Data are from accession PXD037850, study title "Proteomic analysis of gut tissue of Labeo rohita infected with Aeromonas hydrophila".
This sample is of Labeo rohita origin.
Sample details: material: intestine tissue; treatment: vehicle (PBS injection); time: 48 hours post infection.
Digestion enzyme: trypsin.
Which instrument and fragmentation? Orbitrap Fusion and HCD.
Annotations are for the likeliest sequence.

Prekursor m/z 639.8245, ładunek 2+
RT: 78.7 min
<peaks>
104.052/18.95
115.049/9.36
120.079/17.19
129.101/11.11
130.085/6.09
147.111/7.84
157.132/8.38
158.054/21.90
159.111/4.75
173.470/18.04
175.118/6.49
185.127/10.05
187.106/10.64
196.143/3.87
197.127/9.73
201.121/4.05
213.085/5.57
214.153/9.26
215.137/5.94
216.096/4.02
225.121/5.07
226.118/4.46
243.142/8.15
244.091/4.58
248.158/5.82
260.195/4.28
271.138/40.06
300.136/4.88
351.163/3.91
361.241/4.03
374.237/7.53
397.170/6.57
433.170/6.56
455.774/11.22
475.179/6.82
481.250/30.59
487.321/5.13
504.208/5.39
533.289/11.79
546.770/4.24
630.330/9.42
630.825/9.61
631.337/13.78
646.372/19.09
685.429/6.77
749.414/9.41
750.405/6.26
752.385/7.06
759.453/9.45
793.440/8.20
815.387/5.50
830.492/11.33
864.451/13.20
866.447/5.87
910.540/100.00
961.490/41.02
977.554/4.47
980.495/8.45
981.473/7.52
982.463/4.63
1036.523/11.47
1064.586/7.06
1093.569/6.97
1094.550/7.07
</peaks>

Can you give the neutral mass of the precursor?
1277.634 Da [(m/z − 1.00728) × 2].

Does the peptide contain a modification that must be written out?
Negative.

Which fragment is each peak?
104.052,immonium M
120.079,immonium F
129.101,y_1-H2O
130.085,y_1-NH3
147.111,y_1
159.111,a_2
187.106,b_2
260.195,y_2
300.136,b_3-H2O
374.237,y_3
475.179,int PDFD
481.250,y_8²⁺
487.321,y_4
546.770,y_9²⁺
749.414,y_6
961.490,y_8

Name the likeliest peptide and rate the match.
VSMPDFDINLK
Certainty: 99%

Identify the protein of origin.
Neuroblast differentiation-associated AHNAK isoform X1 (ROHU_014475, A0A498NU79), residues 1906 to 1916.